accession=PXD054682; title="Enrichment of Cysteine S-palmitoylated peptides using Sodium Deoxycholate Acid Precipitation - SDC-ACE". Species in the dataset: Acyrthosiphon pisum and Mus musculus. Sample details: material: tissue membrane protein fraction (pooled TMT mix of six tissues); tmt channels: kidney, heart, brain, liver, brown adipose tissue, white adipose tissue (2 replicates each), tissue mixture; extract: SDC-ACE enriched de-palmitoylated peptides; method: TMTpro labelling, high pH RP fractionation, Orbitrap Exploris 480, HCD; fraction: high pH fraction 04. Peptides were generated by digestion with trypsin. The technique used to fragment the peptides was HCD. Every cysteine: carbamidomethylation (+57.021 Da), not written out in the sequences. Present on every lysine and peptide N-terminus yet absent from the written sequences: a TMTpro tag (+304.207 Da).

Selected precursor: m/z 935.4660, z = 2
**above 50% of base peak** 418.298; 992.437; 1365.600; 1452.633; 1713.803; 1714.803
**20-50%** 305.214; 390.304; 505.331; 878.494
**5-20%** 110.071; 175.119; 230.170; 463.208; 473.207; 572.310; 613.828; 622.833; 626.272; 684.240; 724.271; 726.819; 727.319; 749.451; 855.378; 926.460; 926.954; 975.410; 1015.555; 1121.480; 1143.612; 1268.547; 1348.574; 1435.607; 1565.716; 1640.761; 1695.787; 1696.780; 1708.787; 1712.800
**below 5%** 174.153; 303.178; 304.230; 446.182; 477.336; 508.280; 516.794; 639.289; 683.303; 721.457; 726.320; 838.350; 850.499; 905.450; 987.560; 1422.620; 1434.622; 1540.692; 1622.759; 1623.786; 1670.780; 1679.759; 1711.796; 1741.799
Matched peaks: 110.071: Imm-H; 175.119: y1; 303.178: y2; 305.214: cleaved tag; 390.304: a1; 418.298: b1; 446.182: y3-NH3; 463.208: y3; 477.336: a2; 505.331: b2; 508.280: b6++; 572.310: b7++; 613.828: b8-H2O++; 622.833: b8++; 626.272: y4; 639.289: internal PFEHQ; 683.303: y10++; 721.457: a4; 726.819: y11++; 727.319: y5; 749.451: b4; 838.350: y6-NH3; 850.499: a5; 855.378: y6; 878.494: b5; 926.460: p-H2O++; 926.954: p-NH3++; 975.410: y7-NH3; 987.560: a6; 992.437: y7; 1015.555: b6; 1121.480: y8; 1143.612: b7; 1268.547: y9; 1348.574: y10-NH3; 1365.600: y10; 1434.622: y11-H2O; 1435.607: y11-NH3; 1452.633: y11
Peptide matches:
1. ISPFEHQTYCQR: 0.99
Molecular formula: C76[13C]7H125N21[15N]2O24S | Monoisotopic mass: 1868.9164 Da | Precursor mass error: +0.6 ppm | Matched intensity: 63% | Bond coverage: 11 of 11 | Order not fixed by the main ion series: none